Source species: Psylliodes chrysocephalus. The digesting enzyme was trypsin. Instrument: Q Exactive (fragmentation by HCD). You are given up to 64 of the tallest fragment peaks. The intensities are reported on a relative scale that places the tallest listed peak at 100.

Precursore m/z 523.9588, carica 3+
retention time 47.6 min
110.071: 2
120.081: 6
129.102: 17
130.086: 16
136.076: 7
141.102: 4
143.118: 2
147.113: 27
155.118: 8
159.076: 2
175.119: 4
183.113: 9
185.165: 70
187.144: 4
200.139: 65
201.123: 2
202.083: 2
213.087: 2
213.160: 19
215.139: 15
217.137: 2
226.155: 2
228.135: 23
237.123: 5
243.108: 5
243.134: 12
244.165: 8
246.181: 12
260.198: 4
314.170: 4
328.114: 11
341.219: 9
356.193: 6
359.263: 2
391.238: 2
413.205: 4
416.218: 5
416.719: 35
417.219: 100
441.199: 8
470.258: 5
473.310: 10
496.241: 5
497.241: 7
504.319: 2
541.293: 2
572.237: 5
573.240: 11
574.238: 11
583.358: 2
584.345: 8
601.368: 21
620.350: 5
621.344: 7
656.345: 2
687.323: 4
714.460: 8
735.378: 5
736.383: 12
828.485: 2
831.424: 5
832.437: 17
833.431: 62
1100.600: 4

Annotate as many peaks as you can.
y1 +K at 147.113, y2 +V at 246.181, y3 +I at 359.263, y4 +N at 473.310, y5 +Q at 601.368, y6 +I at 714.460, y7 +N at 828.485, y11 at 1100.600, b2 +NI at 228.135, b3 +L at 341.219, b4 +E at 470.258, b5 +A at 541.293, y1-H2O at 129.102, y1-NH3 at 130.086, y5-NH3 at 584.345, a2 at 200.139, internal GGS at 202.083, internal LEA at 314.170, internal NIQ at 356.193

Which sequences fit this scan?
NILEAGGSNIQNIVK (99%)

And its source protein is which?
Uncharacterized protein (PSYICH_LOCUS15705, A0A9P0D7K9), residues 64 to 78.

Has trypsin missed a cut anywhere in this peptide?
Zero.

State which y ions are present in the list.
y1, y2, y3, y4, y5, y6, y7 and y11.